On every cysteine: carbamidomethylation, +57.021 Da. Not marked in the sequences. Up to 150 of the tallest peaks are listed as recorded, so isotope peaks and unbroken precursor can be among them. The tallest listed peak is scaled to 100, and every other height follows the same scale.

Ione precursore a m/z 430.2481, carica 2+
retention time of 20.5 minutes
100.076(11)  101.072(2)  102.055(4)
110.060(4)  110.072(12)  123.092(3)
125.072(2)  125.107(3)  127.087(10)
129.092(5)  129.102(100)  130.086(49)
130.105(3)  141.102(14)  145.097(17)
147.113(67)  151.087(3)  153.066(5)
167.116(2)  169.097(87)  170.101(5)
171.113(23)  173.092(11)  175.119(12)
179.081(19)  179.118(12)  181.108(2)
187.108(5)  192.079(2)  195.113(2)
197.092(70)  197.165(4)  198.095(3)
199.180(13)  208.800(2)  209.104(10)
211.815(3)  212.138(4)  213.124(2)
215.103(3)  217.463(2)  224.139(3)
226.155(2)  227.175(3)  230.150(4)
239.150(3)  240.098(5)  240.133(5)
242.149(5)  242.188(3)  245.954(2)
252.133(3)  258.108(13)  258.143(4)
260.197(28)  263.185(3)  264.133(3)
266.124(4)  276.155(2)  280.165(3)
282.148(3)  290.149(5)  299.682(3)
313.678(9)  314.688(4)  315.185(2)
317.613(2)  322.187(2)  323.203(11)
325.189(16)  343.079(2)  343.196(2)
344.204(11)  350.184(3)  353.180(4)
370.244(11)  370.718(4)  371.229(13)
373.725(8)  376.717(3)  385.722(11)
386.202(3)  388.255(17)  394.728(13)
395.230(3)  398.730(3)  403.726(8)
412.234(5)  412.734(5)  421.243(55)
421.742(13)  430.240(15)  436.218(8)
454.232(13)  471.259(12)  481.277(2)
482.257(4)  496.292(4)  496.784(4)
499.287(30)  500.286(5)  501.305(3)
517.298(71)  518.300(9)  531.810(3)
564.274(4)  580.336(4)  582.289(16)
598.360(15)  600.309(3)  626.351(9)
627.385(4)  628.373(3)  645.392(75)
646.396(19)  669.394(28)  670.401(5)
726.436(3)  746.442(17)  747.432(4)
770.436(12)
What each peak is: 147.11 y1 +K, 260.20 y2 +L, 388.26 y3 +Q, 517.30 y4 +E, 645.39 y5 +K, 323.20 y5++, 746.44 y6 +T, 373.73 y6++, 215.10 b2 +[+42.0106]-AT, 343.20 b3 +K, 129.10 y1-H2O, 130.09 y1-NH3, 242.19 y2-H2O, 370.24 y3-H2O, 371.23 y3-NH3, 499.29 y4-H2O, 627.39 y5-H2O, 314.69 y5-NH3++, 197.09 b2-H2O, 325.19 b3-H2O, 454.23 b4-H2O, 582.29 b5-H2O, 187.11 a2, 421.24 prec-H2O++, 212.14 internal TK-H2O, 230.15 internal TK, 240.10 internal EQ-H2O, 240.13 internal KE-H2O, 242.15 internal QL, 258.11 internal EQ, 258.14 internal KE, 386.20 internal KEQ, 101.07 imm. Q, 102.06 imm. E, 130.11 y1-H2O isotope, 198.10 b2-H2O isotope, 421.74 prec-H2O++ isotope, 500.29 y4-H2O isotope, 518.30 y4 isotope, 646.40 y5 isotope
ID: [+42.0106]-ATKEQLK [high, 90%]
Modified residues: acetylation on the N-terminus | Chemical formula: C37H66N10O13 | Monoisotopic mass: 858.4811 Da | Error: +0.7 ppm | Explained intensity: 58% | Protein: Albumin (ALB, P02768) | Position in protein: 563-569 | Taxon: Homo sapiens | Order not shown by the fragments: none

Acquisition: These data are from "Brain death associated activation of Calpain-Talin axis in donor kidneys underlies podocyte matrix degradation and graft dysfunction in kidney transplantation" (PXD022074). The origin of the sample is Homo sapiens. The sample: run type: fraction series; material: kidney cortex biopsy, pooled; fraction: gel slice 11. The protease here was trypsin. Mass spectrometer used: Q Exactive HF.